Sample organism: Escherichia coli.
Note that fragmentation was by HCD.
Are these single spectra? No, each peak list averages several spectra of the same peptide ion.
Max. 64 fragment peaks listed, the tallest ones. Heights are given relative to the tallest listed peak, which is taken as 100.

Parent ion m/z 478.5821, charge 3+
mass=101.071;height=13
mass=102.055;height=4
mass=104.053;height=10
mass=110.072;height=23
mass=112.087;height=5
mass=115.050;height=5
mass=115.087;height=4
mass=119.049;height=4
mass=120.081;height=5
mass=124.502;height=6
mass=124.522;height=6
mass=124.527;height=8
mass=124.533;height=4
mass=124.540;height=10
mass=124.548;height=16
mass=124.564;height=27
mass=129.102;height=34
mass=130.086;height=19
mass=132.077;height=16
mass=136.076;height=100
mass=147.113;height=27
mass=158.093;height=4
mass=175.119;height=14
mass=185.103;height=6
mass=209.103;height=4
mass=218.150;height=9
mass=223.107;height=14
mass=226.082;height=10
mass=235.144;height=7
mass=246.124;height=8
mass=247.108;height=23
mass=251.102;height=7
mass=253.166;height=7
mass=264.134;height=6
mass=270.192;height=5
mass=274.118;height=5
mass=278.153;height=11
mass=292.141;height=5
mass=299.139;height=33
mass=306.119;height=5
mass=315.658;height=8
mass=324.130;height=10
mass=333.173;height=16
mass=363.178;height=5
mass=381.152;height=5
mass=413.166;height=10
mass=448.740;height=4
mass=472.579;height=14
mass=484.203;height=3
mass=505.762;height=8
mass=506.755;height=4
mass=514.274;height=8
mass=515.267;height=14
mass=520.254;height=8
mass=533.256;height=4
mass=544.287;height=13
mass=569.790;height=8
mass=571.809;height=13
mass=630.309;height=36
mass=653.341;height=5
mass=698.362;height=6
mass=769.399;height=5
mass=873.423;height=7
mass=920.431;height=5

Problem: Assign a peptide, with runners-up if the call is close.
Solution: QYIRPGAQNQMK
How sure: 0.99

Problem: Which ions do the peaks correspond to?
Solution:
a1	101.071
immonium M	104.053
immonium R-NH3	112.087
y1-H2O	129.102
y1-NH3	130.086
immonium Y	136.076
y1	147.113
a2	264.134
internal-IR	270.192
b2-H2O	274.118
y2	278.153
b8-H2O(2+)	448.740
parent-H2O(3+)	472.579
b9-H2O(2+)	505.762
y9-NH3(2+)	506.755
y9(2+)	515.267
y4	520.254
b4-NH3	544.287
b10-H2O(2+)	569.790
y10(2+)	571.809
y11(2+)	653.341
b6-NH3	698.362
b7-NH3	769.399
y8	873.423

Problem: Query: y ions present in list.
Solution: y1, y2, y4, y8, y9, y10 and y11.

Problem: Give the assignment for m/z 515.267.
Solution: You are looking at y9(2+) at m/z 515.267, which corresponds to the last 9 residues (RPGAQNQMK), charge 2+.